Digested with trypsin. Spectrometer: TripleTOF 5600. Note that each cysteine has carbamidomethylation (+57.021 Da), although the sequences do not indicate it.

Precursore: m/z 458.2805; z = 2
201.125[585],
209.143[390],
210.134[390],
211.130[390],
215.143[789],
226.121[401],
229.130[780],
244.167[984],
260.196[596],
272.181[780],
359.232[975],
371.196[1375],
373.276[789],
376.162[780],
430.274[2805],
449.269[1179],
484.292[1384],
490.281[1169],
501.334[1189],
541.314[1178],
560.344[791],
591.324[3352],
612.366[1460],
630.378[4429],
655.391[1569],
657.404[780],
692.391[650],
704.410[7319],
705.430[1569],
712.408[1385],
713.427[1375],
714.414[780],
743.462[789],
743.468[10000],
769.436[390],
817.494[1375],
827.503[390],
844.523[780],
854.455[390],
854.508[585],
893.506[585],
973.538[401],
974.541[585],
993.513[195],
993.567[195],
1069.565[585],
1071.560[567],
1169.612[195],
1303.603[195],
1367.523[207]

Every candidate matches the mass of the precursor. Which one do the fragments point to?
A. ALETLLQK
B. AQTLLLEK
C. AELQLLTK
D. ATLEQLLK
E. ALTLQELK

Option: D; peptide: ATLEQLLK. b and y ion matches: 3 for A, 2 for B, 2 for C, 7 for D and 4 for E.

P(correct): 99%
Marked peaks: y2 = 260.196, y3 = 373.276, prec-18(2+) = 449.269, y4 = 501.334, y5-18 = 612.366, y5 = 630.378, y6 = 743.468, b7 = 769.436, y7-17 = 827.503, y7 = 844.523